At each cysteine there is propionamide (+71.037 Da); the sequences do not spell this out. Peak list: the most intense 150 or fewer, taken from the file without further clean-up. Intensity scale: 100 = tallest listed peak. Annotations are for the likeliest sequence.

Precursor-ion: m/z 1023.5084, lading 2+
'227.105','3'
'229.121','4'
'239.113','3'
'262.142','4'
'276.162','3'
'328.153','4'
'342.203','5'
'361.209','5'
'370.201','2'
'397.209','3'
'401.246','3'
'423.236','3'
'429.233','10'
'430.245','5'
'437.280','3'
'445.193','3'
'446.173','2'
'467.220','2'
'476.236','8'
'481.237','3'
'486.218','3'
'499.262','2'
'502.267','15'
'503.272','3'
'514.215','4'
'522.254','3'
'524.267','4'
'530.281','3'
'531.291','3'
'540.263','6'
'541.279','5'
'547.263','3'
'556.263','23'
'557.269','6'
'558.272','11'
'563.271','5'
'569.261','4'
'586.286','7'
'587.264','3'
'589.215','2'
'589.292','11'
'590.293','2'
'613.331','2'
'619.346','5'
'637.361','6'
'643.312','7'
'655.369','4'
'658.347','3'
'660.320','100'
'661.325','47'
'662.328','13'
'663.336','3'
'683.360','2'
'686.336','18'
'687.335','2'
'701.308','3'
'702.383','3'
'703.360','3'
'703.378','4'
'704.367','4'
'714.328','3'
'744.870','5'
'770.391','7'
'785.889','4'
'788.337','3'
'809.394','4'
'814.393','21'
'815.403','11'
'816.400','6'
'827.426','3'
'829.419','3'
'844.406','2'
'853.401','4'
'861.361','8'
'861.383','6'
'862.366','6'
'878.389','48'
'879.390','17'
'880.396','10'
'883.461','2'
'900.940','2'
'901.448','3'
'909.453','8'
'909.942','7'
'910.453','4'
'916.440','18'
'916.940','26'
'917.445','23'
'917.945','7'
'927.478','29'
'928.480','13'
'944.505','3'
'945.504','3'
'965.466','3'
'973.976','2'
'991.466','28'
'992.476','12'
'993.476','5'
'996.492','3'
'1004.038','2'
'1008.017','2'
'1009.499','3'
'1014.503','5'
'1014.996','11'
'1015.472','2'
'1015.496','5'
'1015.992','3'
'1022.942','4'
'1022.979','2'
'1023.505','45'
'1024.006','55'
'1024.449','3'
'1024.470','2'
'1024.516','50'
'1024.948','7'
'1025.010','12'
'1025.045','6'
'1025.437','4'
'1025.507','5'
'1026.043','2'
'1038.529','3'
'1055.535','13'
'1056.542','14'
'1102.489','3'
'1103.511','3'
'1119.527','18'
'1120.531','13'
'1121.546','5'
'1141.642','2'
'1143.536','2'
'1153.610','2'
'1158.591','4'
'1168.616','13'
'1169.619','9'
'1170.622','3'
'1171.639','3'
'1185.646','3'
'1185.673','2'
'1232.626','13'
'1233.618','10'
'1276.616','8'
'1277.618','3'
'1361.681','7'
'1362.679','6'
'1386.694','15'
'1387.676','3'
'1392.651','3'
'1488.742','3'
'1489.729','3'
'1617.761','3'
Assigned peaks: 262.142 y2 +DK | 361.209 y3 +V | 476.236 y4 +D | 563.271 y5 +S | 660.320 y6 +P | 878.389 y7 +W(+31.99) | 991.466 y8 +L | 1119.527 y9 +Q | 1232.626 y10 +L | 1488.742 y12 +QQ | 744.870 y12++ | 1617.761 y13 +E | 809.394 y13++ | 909.453 y15++ +LS | 973.976 y16++ +E | 229.121 b2 +VE | 342.203 b3 +L | 429.233 b4 +S | 558.272 b5 +E | 686.336 b6 +Q | 814.393 b7 +Q | 927.478 b8 +L | 1055.535 b9 +Q | 1168.616 b10 +L | 1386.694 b11 +W(+31.99) | 861.361 y7-NH3 | 1102.489 y9-NH3 | 844.406 y14-NH3++ | 900.940 y15-NH3++ | 965.466 y16-NH3++ | 540.263 b5-H2O | 1038.529 b9-NH3 | 530.281 a5 | 1014.503 prec-H2O++ | 1014.996 prec-NH3++ | 1023.505 prec++ | 514.215 internal PSDVD | 557.269 internal QLW(+31.99)P | 661.325 y6 13C | 662.328 y6 13C2 | 663.336 y6 13C3 | 687.335 b6 13C | 815.403 b7 13C | 816.400 b7 13C2 | 862.366 y7-NH3 13C | 879.390 y7 13C | 880.396 y7 13C2 | 901.448 y15-NH3++ 13C | 928.480 b8 13C | 992.476 y8 13C | 993.476 y8 13C2 | 1015.496 prec-NH3++ 13C | 1015.992 prec-NH3++ 13C2 | 1024.006 prec++ 13C | 1024.516 prec++ 13C2 | 1025.010 prec++ 13C3 | 1056.542 b9 13C | 1120.531 y9 13C | 1169.619 b10 13C | 1170.622 b10 13C2
Likeliest peptide: VELSEQQLQLW(+31.99)PSDVDK
Posterior probability: 90%
Cleavages seen: 15 of 16; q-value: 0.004; Protein's organism: Homo sapiens; Stretches of unproven order: D16-K17

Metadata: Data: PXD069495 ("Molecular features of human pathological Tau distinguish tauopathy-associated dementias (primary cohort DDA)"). Sampled organism(s): Homo sapiens. Digest: trypsin. Note that the instrument was timsTOF Pro.